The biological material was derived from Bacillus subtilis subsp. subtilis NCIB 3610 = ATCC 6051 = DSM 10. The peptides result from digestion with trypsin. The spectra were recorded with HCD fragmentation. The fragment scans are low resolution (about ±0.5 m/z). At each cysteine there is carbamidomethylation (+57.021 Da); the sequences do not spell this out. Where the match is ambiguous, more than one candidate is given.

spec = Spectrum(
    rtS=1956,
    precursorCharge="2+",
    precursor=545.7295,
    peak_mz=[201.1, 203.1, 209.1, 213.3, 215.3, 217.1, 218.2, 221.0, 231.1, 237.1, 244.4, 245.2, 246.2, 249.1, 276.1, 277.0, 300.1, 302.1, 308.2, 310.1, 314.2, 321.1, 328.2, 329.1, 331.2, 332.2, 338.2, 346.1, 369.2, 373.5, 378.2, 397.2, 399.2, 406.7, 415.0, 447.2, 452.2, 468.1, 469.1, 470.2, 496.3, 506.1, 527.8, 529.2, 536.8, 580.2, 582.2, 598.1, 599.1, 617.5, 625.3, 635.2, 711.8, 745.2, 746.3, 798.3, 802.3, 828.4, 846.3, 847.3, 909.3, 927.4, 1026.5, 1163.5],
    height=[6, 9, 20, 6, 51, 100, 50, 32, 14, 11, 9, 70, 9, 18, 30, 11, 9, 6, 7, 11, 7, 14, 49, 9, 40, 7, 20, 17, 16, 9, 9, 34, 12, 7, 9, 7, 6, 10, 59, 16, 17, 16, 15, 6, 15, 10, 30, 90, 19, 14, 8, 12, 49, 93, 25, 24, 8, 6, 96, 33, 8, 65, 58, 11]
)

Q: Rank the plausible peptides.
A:
- DETFEMYR (prob. 99%)

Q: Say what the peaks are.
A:
217.1: a2+
245.2: b2+
321.1: y2-NH3+
338.2: y2+
346.1: b3+
452.2: y3-NH3+
469.1: y3+
470.2: y3+ M+1
536.8: precursor-H2O++
580.2: y4-H2O+
598.1: y4+
599.1: y4+ M+1
745.2: y5+
746.3: y5+ M+1
828.4: y6-H2O+
846.3: y6+
847.3: y6+ M+1

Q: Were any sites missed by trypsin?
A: No missed sites.

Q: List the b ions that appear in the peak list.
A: b2 and b3.

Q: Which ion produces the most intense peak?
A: For m/z 217.1, the assignment is a2+: the first 2 residues (DE), charge 1+, minus CO.